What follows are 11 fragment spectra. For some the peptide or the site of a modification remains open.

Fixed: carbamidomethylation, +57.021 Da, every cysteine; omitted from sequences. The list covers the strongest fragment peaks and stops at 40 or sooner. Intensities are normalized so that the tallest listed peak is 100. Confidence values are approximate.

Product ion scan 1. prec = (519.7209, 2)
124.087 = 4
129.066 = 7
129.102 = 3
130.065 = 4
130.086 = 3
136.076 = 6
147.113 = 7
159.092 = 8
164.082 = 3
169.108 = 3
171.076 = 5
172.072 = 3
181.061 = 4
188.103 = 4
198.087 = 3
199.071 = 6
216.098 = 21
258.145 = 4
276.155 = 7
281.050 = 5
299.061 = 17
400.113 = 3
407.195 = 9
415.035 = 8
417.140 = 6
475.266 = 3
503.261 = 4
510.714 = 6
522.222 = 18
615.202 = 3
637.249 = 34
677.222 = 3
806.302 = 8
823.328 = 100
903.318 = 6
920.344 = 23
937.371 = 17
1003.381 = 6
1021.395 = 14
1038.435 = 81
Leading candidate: unidentified

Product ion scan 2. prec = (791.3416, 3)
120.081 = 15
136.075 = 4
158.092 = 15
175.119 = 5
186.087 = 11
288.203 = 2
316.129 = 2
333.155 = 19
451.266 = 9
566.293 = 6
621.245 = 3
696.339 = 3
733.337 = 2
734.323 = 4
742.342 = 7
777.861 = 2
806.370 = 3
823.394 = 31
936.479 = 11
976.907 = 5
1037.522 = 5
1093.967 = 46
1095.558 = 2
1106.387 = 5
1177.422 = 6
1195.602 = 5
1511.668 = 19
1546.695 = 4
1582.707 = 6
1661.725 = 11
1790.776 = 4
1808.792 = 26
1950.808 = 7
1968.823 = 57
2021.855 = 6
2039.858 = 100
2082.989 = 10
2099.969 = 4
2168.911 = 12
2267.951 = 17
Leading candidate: NAFACFDEEATGTIQEDYLR, carrying a sodium ion in place of a proton (+21.982 Da) at an undetermined site
Confidence: good, 90%
Also possible: none
Identified fragments:
2039.858 y(17)
1968.823 y(16)
1093.967 y(18) 2+
823.394 y(6)
1808.792 y(15)
333.155 b(3)
120.081 immonium F
158.092 a(2)
2168.911 y(18)-H2O
1661.725 y(14)
936.479 y(7)
186.087 b(2)
451.266 y(3)
1950.808 y(16)-H2O
566.293 y(4)
2021.855 y(17)-H2O
1177.422 b(10)
1106.387 b(9)
175.119 y(1)
1195.602 y(10)
1037.522 y(8)
1790.776 y(15)-H2O
1546.695 y(13)
136.075 immonium Y
806.370 y(6)-NH3
288.203 y(2)
316.129 b(3)-NH3

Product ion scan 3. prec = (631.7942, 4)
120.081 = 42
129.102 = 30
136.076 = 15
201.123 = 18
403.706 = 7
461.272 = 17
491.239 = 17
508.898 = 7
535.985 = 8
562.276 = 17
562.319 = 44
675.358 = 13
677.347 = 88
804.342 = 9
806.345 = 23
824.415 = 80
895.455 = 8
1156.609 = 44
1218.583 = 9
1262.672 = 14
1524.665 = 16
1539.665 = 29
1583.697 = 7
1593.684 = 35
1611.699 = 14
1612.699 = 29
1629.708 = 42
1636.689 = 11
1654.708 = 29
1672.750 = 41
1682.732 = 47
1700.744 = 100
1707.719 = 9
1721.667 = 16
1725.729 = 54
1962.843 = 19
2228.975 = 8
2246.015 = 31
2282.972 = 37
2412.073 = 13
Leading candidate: LKDLNSQADSLMTSSAFDTSQVK with a calcium ion in place of two protons (+37.947 Da); the site is not settled
Confidence: tentative, 40%
Also possible: none
Identified fragments:
1700.744 b(16)
677.347 y(6)
824.415 y(7)
1725.729 y(16)
1682.732 b(16)-H2O
562.319 y(5)
1629.708 b(15)
120.081 immonium F
1672.750 a(16)
2282.972 y(21)
129.102 y(1)-H2O
1654.708 y(15)
1962.843 b(18)
201.123 int(SL)
461.272 y(4)
1524.665 b(14)-H2O
1611.699 b(15)-H2O
1636.689 y(15)-H2O
1707.719 y(16)-H2O
895.455 y(8)
403.706 y(7)-H2O 2+

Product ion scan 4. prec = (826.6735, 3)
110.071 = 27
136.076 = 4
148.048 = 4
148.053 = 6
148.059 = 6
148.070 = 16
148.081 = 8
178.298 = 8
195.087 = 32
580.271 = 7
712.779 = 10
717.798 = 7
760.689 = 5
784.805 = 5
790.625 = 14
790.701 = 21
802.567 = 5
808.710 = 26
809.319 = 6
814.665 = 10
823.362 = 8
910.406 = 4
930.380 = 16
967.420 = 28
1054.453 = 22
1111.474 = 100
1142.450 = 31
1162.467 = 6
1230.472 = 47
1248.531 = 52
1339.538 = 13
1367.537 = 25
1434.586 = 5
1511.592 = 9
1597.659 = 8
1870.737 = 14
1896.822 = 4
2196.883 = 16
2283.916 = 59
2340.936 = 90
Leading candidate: HGSGSGHSSSYGQ(deam)HGSGSGWSSSSGR
Confidence: good, 85%
Also possible: none
Chemical formula: C98H140N36O41; Theoretical neutral mass: 2476.9977 Da; Matched intensity: 78%; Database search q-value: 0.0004; Protein: Hornerin (HRNR, Q86YZ3)
Identified fragments:
1111.474 y(12)
2340.936 y(25)
2283.916 y(24)
1248.531 y(13)
1230.472 b(13)
195.087 b(2)
1142.450 y(24) 2+
967.420 y(10)
110.071 immonium H
1367.537 b(14)
1054.453 y(11)
2196.883 y(23)
1339.538 a(14)
712.779 b(15) 2+
1511.592 b(16)
1597.659 y(16)
823.362 y(8)
580.271 y(6)
717.798 y(15) 2+
1162.467 y(25)-NH3 2+
1434.586 y(15)
784.805 b(17) 2+
910.406 y(9)
136.076 immonium Y

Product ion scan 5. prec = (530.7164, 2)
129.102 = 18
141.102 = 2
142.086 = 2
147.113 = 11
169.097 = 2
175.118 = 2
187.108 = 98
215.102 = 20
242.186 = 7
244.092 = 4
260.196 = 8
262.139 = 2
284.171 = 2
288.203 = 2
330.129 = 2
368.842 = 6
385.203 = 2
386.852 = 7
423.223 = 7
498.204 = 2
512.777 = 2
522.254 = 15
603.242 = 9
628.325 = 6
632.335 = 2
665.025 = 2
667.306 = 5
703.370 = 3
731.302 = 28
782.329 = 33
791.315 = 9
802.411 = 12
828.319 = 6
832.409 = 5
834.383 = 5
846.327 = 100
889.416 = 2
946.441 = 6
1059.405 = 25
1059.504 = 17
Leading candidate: unassigned

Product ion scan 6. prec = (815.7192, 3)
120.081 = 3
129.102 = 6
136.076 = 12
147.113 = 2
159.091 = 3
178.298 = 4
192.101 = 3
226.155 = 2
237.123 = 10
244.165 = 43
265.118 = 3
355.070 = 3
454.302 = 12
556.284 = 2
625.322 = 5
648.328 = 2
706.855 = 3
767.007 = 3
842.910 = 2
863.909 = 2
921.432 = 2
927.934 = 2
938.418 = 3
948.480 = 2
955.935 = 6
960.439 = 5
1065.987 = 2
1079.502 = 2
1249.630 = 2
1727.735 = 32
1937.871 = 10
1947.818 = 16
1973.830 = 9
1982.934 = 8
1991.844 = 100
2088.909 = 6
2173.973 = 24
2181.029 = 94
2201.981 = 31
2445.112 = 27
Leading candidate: YTPTQQGNMQVLVTYGGDPIPK + a calcium ion in place of two protons (+37.947 Da) (site open)
Confidence: tentative, 40%
Also possible: none
Identified fragments:
1991.844 b(18)
2181.029 y(20)
244.165 y(2)
2201.981 b(20)
2173.973 a(20)
454.302 y(4)
136.076 immonium Y
237.123 a(2)
1973.830 b(18)-H2O
1982.934 y(18)
129.102 y(1)-H2O
2088.909 b(19)
265.118 b(2)
147.113 y(1)
863.909 y(16) 2+
226.155 y(2)-H2O
927.934 y(17) 2+

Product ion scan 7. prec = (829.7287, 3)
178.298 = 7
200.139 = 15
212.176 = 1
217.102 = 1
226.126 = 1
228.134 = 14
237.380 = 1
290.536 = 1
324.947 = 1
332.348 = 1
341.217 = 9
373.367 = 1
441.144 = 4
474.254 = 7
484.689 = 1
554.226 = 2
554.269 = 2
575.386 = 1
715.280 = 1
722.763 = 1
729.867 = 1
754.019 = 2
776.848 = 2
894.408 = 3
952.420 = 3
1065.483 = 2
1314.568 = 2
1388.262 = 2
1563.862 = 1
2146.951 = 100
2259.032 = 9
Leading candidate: NLIPFDQMTIEDLNEAFPETK plus a sodium ion in place of a proton (+21.982 Da), site not determined
Confidence: tentative, 40%
Also possible: none
Identified fragments:
2146.951 y(18)
200.139 a(2)
228.134 b(2)
341.217 b(3)
474.254 y(4)
894.408 y(15) 2+
754.019 y(19) 3+
1314.568 y(11)

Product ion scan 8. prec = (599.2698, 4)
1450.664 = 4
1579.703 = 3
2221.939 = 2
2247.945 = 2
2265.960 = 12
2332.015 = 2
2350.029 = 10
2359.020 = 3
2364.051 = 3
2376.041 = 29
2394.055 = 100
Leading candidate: unknown

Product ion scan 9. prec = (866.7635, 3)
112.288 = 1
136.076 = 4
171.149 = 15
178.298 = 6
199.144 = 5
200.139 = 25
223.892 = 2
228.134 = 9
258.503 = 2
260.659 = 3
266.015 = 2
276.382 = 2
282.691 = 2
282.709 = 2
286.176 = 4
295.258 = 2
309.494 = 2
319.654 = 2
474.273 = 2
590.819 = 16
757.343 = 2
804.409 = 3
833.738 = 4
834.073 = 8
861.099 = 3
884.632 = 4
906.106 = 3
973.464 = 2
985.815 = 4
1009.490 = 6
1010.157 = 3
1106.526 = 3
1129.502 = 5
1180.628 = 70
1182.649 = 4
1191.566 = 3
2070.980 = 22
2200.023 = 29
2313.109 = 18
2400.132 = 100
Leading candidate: VVSLEAELQDISSQESKDEASLAK, carrying a sodium ion in place of a proton (+21.982 Da) at an undetermined site
Confidence: tentative, 40%
Also possible: none
Identified fragments:
2400.132 y(22)
2200.023 y(20)
200.139 y(2)-H2O
2070.980 y(19)
2313.109 y(21)
171.149 a(2)
834.073 y(23) 3+ M+1
199.144 b(2)
286.176 b(3)
833.738 y(23) 3+
1191.566 y(22)-H2O 2+
1106.526 b(10)

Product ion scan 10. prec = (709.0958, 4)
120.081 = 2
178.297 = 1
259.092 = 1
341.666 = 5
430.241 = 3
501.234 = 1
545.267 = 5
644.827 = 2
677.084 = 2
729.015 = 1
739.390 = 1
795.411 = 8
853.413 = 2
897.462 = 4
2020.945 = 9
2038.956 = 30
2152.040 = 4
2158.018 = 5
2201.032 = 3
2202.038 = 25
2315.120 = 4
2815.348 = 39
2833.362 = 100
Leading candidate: EEFLIPIYHQVAVQFADLHDTPGR with a calcium ion in place of two protons (+37.947 Da) (unlocalised)
Confidence: tentative, 40%
Also possible: none
Identified fragments:
2833.362 parent
2038.956 b(17)
2202.038 y(19)
2020.945 b(17)-H2O
795.411 y(7)
545.267 y(5)
341.666 y(6) 2+
2315.120 y(20)
2152.040 b(18)
430.241 y(4)
120.081 immonium F
501.234 b(4)-H2O
259.092 b(2)

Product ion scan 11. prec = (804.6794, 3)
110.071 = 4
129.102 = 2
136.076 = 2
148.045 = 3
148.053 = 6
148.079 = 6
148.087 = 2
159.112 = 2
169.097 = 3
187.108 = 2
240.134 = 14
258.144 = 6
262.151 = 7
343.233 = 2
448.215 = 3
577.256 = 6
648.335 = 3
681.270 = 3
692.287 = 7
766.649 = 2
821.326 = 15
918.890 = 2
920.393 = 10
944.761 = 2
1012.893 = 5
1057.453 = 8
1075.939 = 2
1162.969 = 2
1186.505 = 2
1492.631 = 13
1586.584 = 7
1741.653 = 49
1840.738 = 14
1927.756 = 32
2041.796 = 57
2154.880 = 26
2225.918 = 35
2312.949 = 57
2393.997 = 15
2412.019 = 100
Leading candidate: VSENDFEDLLSNQGFSSRSDK and a calcium ion in place of two protons (+37.947 Da), position not fixed by the fragments
Confidence: speculative, 25%
Also possible: none
Identified fragments:
2412.019 parent
2312.949 y(20)
2225.918 y(19)
821.326 b(7)
692.287 b(6)
169.097 b(2)-H2O
159.112 a(2)
187.108 b(2)
129.102 y(1)-H2O
1075.939 b(19) 2+

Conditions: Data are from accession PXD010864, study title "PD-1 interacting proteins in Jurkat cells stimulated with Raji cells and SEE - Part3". The sample under study is from Homo sapiens. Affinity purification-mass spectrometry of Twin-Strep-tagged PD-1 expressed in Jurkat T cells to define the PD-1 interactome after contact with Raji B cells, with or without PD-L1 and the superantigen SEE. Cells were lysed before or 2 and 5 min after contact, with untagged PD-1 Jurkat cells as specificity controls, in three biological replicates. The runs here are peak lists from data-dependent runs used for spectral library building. Proteolytic enzyme: trypsin. Measured on Orbitrap Fusion Lumos. Peaks come from MaxQuant's processed lists, in which most multiply charged fragments are given as 1+.